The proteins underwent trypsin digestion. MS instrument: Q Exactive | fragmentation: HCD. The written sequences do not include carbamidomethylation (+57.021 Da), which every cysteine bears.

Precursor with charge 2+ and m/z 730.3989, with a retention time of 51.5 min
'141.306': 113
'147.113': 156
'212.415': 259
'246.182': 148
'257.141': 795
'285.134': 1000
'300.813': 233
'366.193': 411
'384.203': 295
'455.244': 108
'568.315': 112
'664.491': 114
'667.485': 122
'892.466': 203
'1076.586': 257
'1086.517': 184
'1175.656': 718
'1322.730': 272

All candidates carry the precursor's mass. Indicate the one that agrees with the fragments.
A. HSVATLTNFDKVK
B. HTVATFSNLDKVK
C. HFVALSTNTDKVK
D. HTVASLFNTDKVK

Answer: C (HFVALSTNTDKVK). For the b and y ions, the match counts are 4 for A, 4 for B, 11 for C and 4 for D.

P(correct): 99%
What each peak is: [(147.113, "y1 +K"), (246.182, "y2 +V"), (892.466, "y8"), (1076.586, "y10 +AL"), (1175.656, "y11 +V"), (1322.730, "y12 +F"), (285.134, "b2 +HF"), (384.203, "b3 +V"), (455.244, "b4 +A"), (568.315, "b5 +L"), (1086.517, "b10"), (366.193, "b3-H2O"), (257.141, "a2")]